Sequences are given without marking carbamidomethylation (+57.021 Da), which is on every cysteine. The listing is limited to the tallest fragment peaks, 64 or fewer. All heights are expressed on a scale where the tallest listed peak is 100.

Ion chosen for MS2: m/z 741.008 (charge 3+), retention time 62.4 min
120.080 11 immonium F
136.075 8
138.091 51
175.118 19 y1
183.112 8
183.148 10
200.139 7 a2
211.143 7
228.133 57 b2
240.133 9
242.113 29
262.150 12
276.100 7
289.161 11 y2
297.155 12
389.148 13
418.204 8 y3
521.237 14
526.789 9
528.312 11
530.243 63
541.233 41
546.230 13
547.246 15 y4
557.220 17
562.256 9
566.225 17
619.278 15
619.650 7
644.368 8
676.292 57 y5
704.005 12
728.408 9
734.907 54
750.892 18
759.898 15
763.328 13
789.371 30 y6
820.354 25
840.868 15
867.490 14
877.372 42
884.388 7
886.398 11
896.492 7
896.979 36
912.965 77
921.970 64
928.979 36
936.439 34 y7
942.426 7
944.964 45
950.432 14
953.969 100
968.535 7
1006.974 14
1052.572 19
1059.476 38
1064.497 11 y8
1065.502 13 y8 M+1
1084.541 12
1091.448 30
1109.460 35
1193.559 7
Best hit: ININSPDQM[Oxidation]QQFIEEENR 0.99
PTMs: oxidation on M9; Calculated mass: 2220.0117 Da; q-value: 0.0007; Protein match: Archaeal thermosome (ths4, A0A060HLU1); Position in protein: 257-274; Species: Nitrososphaera viennensis

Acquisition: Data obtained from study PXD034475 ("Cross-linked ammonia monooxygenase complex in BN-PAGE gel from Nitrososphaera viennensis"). Species: Nitrososphaera viennensis EN76. Sample conditions: strain: EN76; material: membrane protein complex (ammonia monooxygenase band); treatment: DSSO cross-linking; medium: freshwater medium with ammonium chloride and pyruvate, continuous culture; extract: DDM membrane extract, BN-PAGE band 7. Digestion enzyme: trypsin. These are HCD spectra acquired on Q Exactive HF.